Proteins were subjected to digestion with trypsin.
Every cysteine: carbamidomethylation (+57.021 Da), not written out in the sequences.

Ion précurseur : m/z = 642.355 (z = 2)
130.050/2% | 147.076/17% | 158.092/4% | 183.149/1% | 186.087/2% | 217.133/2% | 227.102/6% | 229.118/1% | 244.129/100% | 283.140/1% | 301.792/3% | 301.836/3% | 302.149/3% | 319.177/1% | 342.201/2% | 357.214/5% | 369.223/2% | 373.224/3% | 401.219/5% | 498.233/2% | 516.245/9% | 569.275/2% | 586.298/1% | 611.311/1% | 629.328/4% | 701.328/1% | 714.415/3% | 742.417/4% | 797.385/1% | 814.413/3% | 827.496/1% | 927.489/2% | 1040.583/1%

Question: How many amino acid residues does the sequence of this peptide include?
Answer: Length: 12 residues.

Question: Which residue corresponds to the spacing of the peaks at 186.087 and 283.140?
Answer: The difference is 97.053, which corresponds to proline (P), residue mass 97.053.

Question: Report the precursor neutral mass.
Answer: M = (m/z − 1.00728) × 2 = 1282.695 Da.

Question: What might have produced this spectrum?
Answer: NAPFGVDLLLPQ
Certainty: firm, 99%

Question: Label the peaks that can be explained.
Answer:
130.050: y_1-NH3
147.076: y_1
158.092: a_2
186.087: b_2
227.102: y_2-NH3
229.118: int. DL
244.129: y_2
283.140: b_3
302.149: int. PFG
342.201: int. DLL
357.214: y_3
401.219: int. PFGV
516.245: int. PFGVD
569.275: b_6-NH3
586.298: b_6
629.328: int. PFGVDL
701.328: b_7
797.385: b_8-NH3
814.413: b_8
927.489: b_9
1040.583: b_10

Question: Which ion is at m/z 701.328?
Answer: m/z 701.328 is assigned as b_7, that is, the first 7 residues (NAPFGVD), charge 1+.